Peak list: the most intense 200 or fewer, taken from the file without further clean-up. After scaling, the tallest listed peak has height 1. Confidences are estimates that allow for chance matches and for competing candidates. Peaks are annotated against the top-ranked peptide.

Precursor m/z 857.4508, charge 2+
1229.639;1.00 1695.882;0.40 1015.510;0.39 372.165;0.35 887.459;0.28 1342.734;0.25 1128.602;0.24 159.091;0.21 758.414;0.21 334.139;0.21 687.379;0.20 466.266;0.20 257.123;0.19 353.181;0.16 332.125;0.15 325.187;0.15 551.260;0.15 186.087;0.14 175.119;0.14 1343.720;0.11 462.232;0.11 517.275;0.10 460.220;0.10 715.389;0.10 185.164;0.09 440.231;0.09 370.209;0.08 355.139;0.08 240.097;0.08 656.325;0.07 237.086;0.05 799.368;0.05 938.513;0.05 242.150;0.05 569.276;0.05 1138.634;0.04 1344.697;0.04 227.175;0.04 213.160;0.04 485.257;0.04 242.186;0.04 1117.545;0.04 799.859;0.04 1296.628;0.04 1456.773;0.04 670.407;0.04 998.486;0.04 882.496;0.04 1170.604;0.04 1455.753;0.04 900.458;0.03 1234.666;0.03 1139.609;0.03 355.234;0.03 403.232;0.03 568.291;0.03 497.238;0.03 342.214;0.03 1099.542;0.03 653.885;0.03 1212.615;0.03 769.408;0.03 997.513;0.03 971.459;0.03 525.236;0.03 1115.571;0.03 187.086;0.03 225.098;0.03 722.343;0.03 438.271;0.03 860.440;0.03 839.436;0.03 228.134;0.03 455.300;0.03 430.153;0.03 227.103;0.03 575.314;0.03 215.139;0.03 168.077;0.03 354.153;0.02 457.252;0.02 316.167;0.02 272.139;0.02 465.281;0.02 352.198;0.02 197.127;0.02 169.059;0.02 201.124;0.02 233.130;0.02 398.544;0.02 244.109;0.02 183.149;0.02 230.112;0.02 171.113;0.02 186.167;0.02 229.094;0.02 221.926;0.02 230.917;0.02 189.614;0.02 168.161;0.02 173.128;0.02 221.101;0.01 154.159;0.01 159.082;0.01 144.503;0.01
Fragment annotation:
175.119 → y1
403.232 → y3
517.275 → y4
687.379 → y6
758.414 → y7
887.459 → y8
1015.510 → y9
1128.602 → y10
1229.639 → y11
1342.734 → y12
186.087 → b2
372.165 → b3
485.257 → b4
272.139 → y2-H2O
997.513 → y9-H2O
998.486 → y9-NH3
1212.615 → y11-NH3
168.077 → b2-H2O
169.059 → b2-NH3
354.153 → b3-H2O
355.139 → b3-NH3
568.291 → b5-H2O
569.276 → b5-NH3
457.252 → a4
171.113 → int GI
197.127 → int IT-H2O
215.139 → int IT
228.134 → int IN
242.150 → int LQ
244.109 → int GW
159.091 → imm(W)
First choice: QGWITLQEAGINLDR (confidence 0.99)
Molecular formula: C75H120N22O24; Calculated monoisotopic mass: 1712.8846 Da; Intensity explained: 50%; Bonds covered: 11 of 14; Protein's organism: Escherichia coli; Observed mass: 1712.887 Da; Termini: one end was not made by the enzyme; Order taken from the database: Q1-G2, G10-I11, L13-D14

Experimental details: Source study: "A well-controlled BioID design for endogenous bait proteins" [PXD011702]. The sample was sourced from Homo sapiens. Proteolysis: trypsin. Instrument = Q Exactive. Note that fragments of known charge are reported as if singly charged.